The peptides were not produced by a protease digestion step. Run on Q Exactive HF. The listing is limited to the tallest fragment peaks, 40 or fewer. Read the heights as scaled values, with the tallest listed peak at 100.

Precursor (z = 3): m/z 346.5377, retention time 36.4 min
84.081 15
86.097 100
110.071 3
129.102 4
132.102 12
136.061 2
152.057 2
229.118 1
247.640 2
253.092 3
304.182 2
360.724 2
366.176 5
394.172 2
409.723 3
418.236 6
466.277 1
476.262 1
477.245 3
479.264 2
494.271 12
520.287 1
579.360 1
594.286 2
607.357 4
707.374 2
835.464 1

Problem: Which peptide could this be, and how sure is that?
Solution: KIDHILDAL (0.99)

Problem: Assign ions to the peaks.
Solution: {"y1": 132.102, "b4": 494.271, "b4(2+)": 247.640, "b5": 607.357, "b5(2+)": 304.182, "b6(2+)": 360.724, "b7": 835.464, "b7(2+)": 418.236, "b4-H2O": 476.262, "b4-NH3": 477.245, "b7-NH3(2+)": 409.723, "a4": 466.277, "a5": 579.360, "internal ID": 229.118, "internal DH": 253.092, "internal IDH": 366.176, "internal IDHI": 479.264, "imm(K-NH3)": 84.081, "imm(L/I)": 86.097, "imm(H)": 110.071}

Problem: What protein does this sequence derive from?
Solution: Dolichyl-diphosphooligosaccharide--protein glycosyltransferase subunit 1 (RPN1, P04843), residues 599 to 607.